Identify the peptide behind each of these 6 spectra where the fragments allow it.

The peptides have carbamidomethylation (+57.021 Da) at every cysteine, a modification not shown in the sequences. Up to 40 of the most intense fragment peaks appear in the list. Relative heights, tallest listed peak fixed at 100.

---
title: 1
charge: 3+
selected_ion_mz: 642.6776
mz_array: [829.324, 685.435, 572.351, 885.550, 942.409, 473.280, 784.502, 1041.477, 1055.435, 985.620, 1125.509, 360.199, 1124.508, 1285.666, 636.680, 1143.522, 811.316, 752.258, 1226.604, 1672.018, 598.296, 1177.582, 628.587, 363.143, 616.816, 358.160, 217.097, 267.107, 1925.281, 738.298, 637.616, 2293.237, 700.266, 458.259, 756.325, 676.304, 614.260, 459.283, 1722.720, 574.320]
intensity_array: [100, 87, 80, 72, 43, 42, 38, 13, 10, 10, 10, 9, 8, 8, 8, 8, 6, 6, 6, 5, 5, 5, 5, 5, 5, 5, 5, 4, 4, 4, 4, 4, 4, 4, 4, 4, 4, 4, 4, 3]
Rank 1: HENFWDLVTVLVLQGR (prob. 99%)
Modified residues: none | Monoisotopic mass: 1925.0159 Da | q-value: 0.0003 | Protein match: Nuclear pore complex protein Nup85 (Nup85, Q8R480)
Peak annotations:
267.107 b2
360.199 y3
363.143 b3-H2O
473.280 y4
572.351 y5
636.680 precursor-H2O^3
685.435 y6
784.502 y7
811.316 b6-H2O
829.324 b6
885.550 y8
942.409 b7
1041.477 b8
1124.508 b9-H2O
1125.509 b9-H2O iso1

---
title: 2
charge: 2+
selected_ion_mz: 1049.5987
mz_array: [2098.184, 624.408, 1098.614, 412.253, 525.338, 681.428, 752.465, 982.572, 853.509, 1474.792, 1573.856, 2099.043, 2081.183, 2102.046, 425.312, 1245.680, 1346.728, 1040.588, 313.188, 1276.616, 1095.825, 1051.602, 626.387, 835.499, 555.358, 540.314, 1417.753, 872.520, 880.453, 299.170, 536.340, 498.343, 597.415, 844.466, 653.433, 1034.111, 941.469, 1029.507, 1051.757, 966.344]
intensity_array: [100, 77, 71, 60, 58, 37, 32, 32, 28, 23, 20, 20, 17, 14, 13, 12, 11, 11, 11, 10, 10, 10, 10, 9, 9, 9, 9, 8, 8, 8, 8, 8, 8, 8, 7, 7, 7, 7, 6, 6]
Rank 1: AQLVLVGATFPEGLNQLLSK (prob. 90%)
Modified residues: none | Monoisotopic mass: 2097.1834 Da | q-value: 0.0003 | Protein match: Probable ATP-dependent RNA helicase DDX28 (Ddx28, Q9CWT6)
Peak annotations:
313.188 b3
412.253 b4
425.312 internal-LVLV
525.338 b5
624.408 b6
653.433 a7
681.428 b7
752.465 b8
835.499 b9-H2O
853.509 b9
872.520 y8
982.572 b10-H2O
1040.588 precursor-H2O^2
1098.614 y10
1245.680 y11
1346.728 y12
1474.792 y14
1573.856 y15
2098.184 precursor

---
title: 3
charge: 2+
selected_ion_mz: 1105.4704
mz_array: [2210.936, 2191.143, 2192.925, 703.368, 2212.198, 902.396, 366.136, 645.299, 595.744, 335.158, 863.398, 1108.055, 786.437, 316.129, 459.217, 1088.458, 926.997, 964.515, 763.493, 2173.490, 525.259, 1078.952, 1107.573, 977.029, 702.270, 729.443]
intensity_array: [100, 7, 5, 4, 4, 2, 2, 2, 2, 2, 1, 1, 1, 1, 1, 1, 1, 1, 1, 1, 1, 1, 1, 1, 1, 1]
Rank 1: NVSGTWEFTCQHGELECR (prob. 60%)
Peak annotations:
459.217 b5
645.299 b6

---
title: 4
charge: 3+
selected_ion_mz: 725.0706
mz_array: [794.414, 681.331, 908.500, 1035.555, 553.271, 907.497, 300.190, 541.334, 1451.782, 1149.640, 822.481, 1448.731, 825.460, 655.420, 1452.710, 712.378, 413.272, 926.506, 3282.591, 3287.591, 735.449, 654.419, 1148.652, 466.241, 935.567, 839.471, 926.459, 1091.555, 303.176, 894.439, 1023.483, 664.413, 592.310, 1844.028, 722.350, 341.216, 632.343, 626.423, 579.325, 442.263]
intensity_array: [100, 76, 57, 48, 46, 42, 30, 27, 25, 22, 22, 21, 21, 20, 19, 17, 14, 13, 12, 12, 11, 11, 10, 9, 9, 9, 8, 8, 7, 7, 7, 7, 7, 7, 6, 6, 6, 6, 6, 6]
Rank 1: ETVHSVSVSLAQLSATIFRK (prob. 90%)
Modified residues: none | Monoisotopic mass: 2172.1903 Da | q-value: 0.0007 | Protein match: Importin-4 (Ipo4, Q8VI75)
Peak annotations:
664.413 y5
722.350 b7-H2O
735.449 y6
822.481 y7
926.459 b9
935.567 y8
1844.028 y17

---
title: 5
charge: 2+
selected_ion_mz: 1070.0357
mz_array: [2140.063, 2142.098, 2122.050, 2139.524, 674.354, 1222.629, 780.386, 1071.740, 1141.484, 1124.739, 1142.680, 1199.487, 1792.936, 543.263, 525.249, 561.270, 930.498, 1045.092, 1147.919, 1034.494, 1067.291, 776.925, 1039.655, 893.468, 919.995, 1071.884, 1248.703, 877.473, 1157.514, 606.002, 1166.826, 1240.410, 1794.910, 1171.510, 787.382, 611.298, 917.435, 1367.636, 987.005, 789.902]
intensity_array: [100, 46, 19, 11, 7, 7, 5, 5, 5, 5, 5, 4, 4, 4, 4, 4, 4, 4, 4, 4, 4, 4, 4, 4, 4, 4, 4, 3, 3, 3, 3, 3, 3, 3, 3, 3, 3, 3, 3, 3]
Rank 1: CSVTLLNETDILNQYLDK (prob. 90%)
Modified residues: only the fixed ones | Monoisotopic mass: 2138.0565 Da | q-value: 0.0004 | Protein match: Metastasis-associated protein MTA2 (Mta2, Q9R190)
Peak annotations:
543.263 b5-H2O
561.270 b5
674.354 b6
780.386 y6
789.902 y13^2
893.468 y7
917.435 b8
1222.629 y10
1792.936 y15

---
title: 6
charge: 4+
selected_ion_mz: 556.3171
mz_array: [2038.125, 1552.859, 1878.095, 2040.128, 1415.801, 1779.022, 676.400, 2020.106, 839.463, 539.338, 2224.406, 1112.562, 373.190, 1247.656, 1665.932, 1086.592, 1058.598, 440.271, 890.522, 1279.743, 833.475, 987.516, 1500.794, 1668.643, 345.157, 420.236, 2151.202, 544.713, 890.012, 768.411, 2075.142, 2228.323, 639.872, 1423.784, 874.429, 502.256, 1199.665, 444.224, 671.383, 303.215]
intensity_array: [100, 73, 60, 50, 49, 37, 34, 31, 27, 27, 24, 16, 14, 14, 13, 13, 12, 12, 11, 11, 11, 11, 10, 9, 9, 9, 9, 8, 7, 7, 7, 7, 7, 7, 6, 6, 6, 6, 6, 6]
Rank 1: ALCVLIHHNLVLYHVHKR (prob. 99%)
Modified residues: only the fixed ones | Monoisotopic mass: 2221.2419 Da | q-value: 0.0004 | Protein match: DNA-directed RNA polymerase III subunit RPC3 (Polr3c, Q9D483)
Peak annotations:
303.215 y2
345.157 b3
373.190 internal-LCV
420.236 y6^2
440.271 y3
444.224 b4
539.338 y4
639.872 y10^2
676.400 y5
768.411 y12-NH3^2
833.475 y13^2
839.463 y6
890.012 y14^2
1415.801 y11
1552.859 y12
1665.932 y13
1779.022 y14
1878.095 y15
2038.125 y16
2151.202 y17

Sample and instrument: Origin (species): Mus musculus. enzyme=trypsin. Instrument = timsTOF Pro. Multiply charged fragments may be listed at their singly charged m/z, since the data were charge-deconvoluted.